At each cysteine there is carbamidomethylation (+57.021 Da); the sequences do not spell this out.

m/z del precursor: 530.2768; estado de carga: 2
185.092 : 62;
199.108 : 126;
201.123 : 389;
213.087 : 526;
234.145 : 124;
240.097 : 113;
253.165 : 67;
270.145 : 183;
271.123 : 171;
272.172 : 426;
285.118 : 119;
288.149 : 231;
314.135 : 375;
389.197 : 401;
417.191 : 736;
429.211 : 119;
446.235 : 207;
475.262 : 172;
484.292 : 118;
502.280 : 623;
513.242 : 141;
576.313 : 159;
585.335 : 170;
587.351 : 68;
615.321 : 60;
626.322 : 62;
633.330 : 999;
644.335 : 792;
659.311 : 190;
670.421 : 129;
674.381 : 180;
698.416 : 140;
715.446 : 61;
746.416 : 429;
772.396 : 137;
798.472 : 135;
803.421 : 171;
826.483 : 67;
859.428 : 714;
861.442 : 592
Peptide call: TPDIGTAAASR (confidence 99%)
Precursor error: +3.2 ppm
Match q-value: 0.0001
Observed mass: 1058.539 Da
Peaks accounted for: {"b2": 199.11, "b3": 314.14, "y5": 475.26, "y6": 576.31, "y7-H2O": 615.32, "y7": 633.33, "y8": 746.42, "y9": 861.44}

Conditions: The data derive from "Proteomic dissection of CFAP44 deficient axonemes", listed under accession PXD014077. The sample comes from Leishmania mexicana MHOM/GT/2001/U1103. Sample conditions: strain: MHOM/GT/2001/U1103 Cas9 T7; material: flagellar skeletons (axonemes) of promastigotes; genotype: parental (Cas9 T7); extract: detergent- and salt-insoluble flagellar skeleton fraction. The proteins had been digested by trypsin. Fragmentation by HCD; spectra measured on Q Exactive.